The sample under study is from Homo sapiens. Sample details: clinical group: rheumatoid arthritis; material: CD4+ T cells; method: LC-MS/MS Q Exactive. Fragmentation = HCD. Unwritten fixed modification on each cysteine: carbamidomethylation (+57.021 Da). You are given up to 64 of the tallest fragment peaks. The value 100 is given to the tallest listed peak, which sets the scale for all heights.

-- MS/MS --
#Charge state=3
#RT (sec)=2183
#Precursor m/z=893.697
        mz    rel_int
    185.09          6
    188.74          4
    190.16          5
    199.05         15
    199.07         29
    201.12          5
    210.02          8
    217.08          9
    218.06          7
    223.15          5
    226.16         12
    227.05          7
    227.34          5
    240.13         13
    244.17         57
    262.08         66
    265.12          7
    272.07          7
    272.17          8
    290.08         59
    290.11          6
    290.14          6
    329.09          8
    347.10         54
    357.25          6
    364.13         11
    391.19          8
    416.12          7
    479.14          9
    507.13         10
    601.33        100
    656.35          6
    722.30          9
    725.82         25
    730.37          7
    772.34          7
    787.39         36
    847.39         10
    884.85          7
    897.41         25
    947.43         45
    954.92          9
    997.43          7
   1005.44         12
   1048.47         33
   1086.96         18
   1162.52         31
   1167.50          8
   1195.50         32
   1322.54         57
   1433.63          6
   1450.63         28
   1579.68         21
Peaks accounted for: 199.07 internal TD-H2O | 217.08 internal TD | 218.06 internal GC | 262.08 a2 | 265.12 internal YT | 272.07 b2-H2O | 290.08 b2 | 290.14 y2 | 329.09 b3-H2O | 347.10 b3 | 391.19 y3 | 479.14 a4 | 507.13 b4 | 601.33 y5 | 725.82 y12++ | 730.37 y6 | 787.39 y7 | 897.41 y15++ | 947.43 y8 | 954.92 y16++ | 1005.44 y17++ | 1048.47 y9 | 1162.52 y10 | 1195.50 y20++ | 1322.54 y11 | 1433.63 y12-NH3 | 1450.63 y12 | 1579.68 y13
Putative peptide: CEGCYTDTLEKCNTCGEPITDR
Est. probability: 0.99
Modifications: only the fixed ones | Molecular formula: C105H167N31O43S4 | Monoisotopic mass: 2678.0717 Da | Intensity explained: 75% | Neutral mass: 2678.069 Da | Order not fixed by the main ion series: C1-E2, T8-L9, P18-I19, D21-R22